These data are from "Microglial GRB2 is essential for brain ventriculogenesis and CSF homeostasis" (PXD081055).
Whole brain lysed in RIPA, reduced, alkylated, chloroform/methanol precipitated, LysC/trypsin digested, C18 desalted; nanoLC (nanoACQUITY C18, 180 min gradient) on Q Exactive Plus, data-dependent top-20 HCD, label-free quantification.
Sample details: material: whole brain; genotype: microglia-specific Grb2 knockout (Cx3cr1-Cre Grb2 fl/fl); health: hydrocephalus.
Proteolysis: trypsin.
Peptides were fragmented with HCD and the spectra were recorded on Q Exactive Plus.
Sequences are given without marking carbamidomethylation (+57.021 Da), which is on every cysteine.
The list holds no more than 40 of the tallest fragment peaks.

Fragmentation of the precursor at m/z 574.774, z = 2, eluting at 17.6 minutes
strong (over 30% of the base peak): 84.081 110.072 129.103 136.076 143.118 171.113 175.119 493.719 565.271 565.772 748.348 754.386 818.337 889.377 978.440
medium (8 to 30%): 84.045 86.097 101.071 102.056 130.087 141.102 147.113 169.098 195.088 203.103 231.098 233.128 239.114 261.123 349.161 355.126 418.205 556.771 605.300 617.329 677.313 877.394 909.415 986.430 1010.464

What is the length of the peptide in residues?
11 residues in total.

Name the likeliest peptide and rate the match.
AVTEASEQGEK 0.99

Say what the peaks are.
  84.045 imm E-H2O
  84.081 imm K-NH3
  101.071 imm Q
  102.056 imm E
  129.103 y1-H2O
  130.087 y1-NH3
  143.118 a2
  147.113 y1
  171.113 b2
  565.772 prec-H2O^2+
  677.313 y6
  748.348 y7
  877.394 y8
  978.440 y9